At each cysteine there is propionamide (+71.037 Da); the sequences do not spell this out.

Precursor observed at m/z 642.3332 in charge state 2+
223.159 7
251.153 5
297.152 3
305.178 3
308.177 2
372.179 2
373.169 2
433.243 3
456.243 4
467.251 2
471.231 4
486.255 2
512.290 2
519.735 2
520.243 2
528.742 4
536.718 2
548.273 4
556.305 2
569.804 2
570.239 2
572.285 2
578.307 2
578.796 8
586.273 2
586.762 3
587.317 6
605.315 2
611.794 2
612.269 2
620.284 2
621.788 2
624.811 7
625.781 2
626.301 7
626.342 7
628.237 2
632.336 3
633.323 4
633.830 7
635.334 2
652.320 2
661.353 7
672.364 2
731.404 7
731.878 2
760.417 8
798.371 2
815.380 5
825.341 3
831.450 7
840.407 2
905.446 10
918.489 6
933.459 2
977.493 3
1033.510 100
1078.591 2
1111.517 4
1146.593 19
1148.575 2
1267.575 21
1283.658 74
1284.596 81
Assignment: HIGACVENTLR
Match confidence: 99%
Monoisotopic mass: 1282.6452 Da
Matched intensity: 48%
Source protein: Phospholipid-transporting ATPase ABCA3 (ABCA3, Q99758)
Residues: 1490-1500
Species: Homo sapiens
Observed mass: 1282.652 Da
Order taken from the database: E7-R11
What each peak is:
m/z 632.336: y5
m/z 731.404: y6
m/z 905.446: y7
m/z 1033.510: y9
m/z 1146.593: y10
m/z 251.153: b2
m/z 308.177: b3
m/z 652.320: b6
m/z 223.159: a2
m/z 633.323: prec-H2O^2
m/z 1283.658: prec
m/z 633.830: prec-H2O^2 M+1

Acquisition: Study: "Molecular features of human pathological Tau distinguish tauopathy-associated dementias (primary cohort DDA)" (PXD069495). Source species: Homo sapiens. Experimental condition: material: cerebral cortex; clinical group: chronic traumatic encephalopathy; extract: sarkosyl-insoluble fraction. Peptides were produced with trypsin as the protease. Measured on timsTOF Pro.